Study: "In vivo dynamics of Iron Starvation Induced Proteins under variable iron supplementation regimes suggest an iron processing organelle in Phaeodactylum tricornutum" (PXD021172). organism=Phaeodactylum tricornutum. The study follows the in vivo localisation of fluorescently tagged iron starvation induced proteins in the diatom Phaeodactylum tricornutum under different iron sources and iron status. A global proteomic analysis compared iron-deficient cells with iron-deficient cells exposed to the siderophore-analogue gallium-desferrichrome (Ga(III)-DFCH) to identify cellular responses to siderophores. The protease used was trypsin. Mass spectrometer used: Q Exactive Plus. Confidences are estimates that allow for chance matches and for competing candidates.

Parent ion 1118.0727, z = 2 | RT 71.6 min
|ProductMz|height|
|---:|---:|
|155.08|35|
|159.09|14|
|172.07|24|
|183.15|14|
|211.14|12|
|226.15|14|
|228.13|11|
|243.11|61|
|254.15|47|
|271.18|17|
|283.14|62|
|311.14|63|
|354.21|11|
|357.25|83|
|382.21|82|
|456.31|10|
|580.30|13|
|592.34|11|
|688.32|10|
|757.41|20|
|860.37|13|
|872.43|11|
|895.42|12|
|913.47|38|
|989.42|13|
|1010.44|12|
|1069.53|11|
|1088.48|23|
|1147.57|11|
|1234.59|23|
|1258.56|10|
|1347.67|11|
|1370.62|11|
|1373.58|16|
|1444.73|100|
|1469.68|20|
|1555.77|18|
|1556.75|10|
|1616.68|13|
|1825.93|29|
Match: FYVPGVQPLSFQDGDEVPLK (99%)
Mods: none | Elemental formula: C105H155N23O31 | Precursor error: +2.2 ppm | Explained intensity: 69% | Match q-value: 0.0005 | Source protein: Transmembrane 9 superfamily member (PHATR_25752, B5Y536) | Residues: 21-40 | Stretches of unproven order: F1-Y2, P4-Q7, F11-Q12, G14-E16, P18-K20
Assignments: 1444.73 (y13), 357.25 (y3), 382.21 (a3), 311.14 (b2), 283.14 (a2), 254.15 (int(VPG)), 913.47 (y17++), 155.08 (int(PG)), 1825.93 (y17), 1234.59 (y11), 757.41 (y7), 1555.77 (y14-NH3), 183.15 (int(PL-CO)), 211.14 (int(PL)), 228.13 (int(VQ)), 1347.67 (y12), 1147.57 (y10), 592.34 (int(PGVQPL)), 872.43 (y8), 688.32 (int(PLSFQD)), 456.31 (y4)